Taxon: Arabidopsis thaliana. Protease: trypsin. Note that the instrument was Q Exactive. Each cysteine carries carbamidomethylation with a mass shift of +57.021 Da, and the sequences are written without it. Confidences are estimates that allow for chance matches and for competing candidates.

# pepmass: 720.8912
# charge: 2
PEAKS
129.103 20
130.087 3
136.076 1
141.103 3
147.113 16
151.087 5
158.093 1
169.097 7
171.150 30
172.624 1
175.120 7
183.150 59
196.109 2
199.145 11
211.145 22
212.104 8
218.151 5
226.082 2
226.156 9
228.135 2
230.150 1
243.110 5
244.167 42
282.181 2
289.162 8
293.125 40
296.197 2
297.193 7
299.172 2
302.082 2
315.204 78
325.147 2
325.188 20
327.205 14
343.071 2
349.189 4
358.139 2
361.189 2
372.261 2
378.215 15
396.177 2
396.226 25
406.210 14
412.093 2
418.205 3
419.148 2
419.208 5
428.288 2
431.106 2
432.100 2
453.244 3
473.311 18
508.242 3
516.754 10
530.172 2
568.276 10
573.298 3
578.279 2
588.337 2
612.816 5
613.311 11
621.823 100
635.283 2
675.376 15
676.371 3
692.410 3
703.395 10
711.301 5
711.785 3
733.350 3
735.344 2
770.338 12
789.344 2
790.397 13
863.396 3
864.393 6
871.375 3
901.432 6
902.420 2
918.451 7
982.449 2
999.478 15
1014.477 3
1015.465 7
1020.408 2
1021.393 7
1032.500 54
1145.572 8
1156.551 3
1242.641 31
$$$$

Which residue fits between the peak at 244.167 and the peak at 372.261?
The spacing of 128.094 matches lysine (K), whose residue mass is 128.095.

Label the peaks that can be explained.
ion	m/z
y1	147.113
y2	244.167
y3	372.261
y4	473.311
y5	588.337
y6	675.376
y7	790.397
y8	918.451
y9	1032.500
y9^2	516.754
y10	1145.572
y10^2	573.298
y11	1242.641
y11^2	621.823
b2	199.145
b3	296.197
y1-H2O	129.103
y1-NH3	130.087
y2-H2O	226.156
y8-NH3	901.432
y9-H2O	1014.477
y9-NH3	1015.465
y9-NH3^2	508.242
y11-H2O^2	612.816
y11-NH3^2	613.311
a2	171.150
int. PI-CO	183.150
int. PI	211.145
int. IN	228.135
int. TK	230.150
int. NQ	243.110
int. PIN	325.188
int. TKP	327.205
int. NQD	358.139
int. PINQ	453.244
int. PINQD	568.276

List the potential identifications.
* VVPINQDSDTKPK	99%

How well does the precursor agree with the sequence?
Theory gives m/z 720.8883; the error is then +4.0 ppm.